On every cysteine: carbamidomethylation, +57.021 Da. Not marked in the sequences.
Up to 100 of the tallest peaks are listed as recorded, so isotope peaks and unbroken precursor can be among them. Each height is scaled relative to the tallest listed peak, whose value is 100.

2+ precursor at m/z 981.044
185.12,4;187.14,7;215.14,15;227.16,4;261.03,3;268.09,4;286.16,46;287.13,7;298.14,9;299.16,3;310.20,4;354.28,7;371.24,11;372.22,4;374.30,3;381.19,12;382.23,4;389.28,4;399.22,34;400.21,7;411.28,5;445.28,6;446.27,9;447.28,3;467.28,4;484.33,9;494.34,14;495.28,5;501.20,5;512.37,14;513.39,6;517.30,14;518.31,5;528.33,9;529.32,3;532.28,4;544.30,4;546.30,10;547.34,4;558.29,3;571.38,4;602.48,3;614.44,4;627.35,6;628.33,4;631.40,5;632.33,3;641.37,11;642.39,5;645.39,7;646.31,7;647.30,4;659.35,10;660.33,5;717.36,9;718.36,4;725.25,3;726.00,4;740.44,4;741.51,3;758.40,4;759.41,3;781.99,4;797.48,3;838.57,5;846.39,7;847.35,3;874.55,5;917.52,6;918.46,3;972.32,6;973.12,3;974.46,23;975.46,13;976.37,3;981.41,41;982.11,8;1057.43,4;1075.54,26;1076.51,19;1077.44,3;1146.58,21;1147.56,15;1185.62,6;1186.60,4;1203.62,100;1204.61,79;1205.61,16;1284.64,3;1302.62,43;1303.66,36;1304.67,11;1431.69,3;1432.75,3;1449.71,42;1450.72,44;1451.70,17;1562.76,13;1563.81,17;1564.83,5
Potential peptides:
* TLALLFVGATGAEAEAGGGKK	0.90
Modifications: none
Explained intensity: 72%
Source protein: Myosin-1 (MYH1, P12882)
Observed mass: 1960.073 Da
Fragment ions: 187.14 = a2; 215.14 = b2; 268.09 = b3-H2O; 286.16 = b3; 371.24 = a4 or y4-H2O; 381.19 = b4-H2O; 389.28 = y4; 399.22 = b4; 400.21 = b4 isotope; 446.27 = y5; 447.28 = y5 isotope; 484.33 = a5; 494.34 = b5-H2O; 512.37 = b5; 513.39 = b5 isotope; 517.30 = y6; 518.31 = y6 isotope; 631.40 = a6; 641.37 = b6-H2O; 646.31 = y7; 647.30 = y7 isotope; 659.35 = b6; 660.33 = b6 isotope; 717.36 = y8; 718.36 = y8 isotope; 740.44 = b7-H2O; 758.40 = b7; 781.99 = y17 2+; 797.48 = b8-H2O; 838.57 = y18 2+; 846.39 = y9; 847.35 = y9 isotope; 917.52 = y10; 918.46 = y10 isotope; 974.46 = y11; 975.46 = y11 isotope; 1057.43 = y12-H2O; 1075.54 = y12; 1076.51 = y12 isotope; 1146.58 = y13; 1147.56 = y13 isotope; 1185.62 = y14-H2O; 1203.62 = y14; 1204.61 = y14 isotope; 1284.64 = y15-H2O; 1302.62 = y15; 1303.66 = y15 isotope; 1431.69 = y16-H2O; 1449.71 = y16; 1450.72 = y16 isotope; 1562.76 = y17

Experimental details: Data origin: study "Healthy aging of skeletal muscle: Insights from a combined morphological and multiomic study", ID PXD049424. Sample organism: Homo sapiens. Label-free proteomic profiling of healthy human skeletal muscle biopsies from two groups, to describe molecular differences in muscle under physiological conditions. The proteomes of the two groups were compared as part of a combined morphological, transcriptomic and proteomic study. Experimental condition: material: skeletal muscle biopsy; clinical group: healthy (no neuromuscular disorder); extract: whole tissue protein lysate, tryptic digest. The digestion used trypsin. MS2 spectra: HCD, acquired on Orbitrap Fusion Lumos. MS2 resolution: low (0.5 m/z tolerance).